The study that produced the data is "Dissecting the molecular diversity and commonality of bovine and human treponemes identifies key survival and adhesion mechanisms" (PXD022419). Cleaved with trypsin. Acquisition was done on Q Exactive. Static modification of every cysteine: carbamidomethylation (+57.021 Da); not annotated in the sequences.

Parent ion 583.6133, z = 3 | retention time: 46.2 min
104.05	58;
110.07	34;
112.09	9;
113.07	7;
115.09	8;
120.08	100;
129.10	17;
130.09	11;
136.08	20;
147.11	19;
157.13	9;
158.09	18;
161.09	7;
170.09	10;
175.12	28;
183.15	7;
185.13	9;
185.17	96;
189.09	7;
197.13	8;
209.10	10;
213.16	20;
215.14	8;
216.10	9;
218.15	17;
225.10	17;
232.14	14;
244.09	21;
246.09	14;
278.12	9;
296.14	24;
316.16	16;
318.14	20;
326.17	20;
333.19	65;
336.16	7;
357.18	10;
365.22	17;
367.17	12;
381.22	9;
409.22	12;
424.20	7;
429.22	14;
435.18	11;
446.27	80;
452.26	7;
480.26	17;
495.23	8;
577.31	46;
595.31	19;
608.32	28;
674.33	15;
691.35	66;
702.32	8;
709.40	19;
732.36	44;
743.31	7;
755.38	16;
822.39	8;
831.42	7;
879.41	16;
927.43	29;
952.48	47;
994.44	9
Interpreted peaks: 175.12 y1 +R, 232.14 y2 +G, 333.19 y3 +T, 446.27 y4 +L, 577.31 y5 +M, 691.35 y6 +N, 822.39 y7 +M, 879.41 y8 +G, 994.44 y9 +N(deam), 185.13 b2 +IA, 409.22 b4 +SH, 480.26 b5 +A, 608.32 b6 +Q, 755.38 b7 +F, 927.43 b9 +N(deam)G, 158.09 y1-NH3, 316.16 y3-NH3, 674.33 y6-NH3, 157.13 a2, 381.22 a4, 452.26 a5, 197.13 LT-H2O internal, 209.10 HA internal, 215.14 LT internal, 225.10 SH internal, 246.09 MN internal, 278.12 ASH-H2O internal, 296.14 ASH internal, 367.17 ASHA internal, 424.20 SHAQ internal, 104.05 immonium M, 110.07 immonium H, 112.09 immonium R-NH3, 120.08 immonium F
Candidates:
#1 IASHAQFN(deam)GMNMLTGR - 99%
Modifications: deamidation on N8
Molecular formula: C73H117N23O23S2
Intensity explained: 61%
Cleavages seen: 13 of 15
Measured neutral mass: 1747.818 Da
Residues whose order the peaks leave open: I1-A2, S3-H4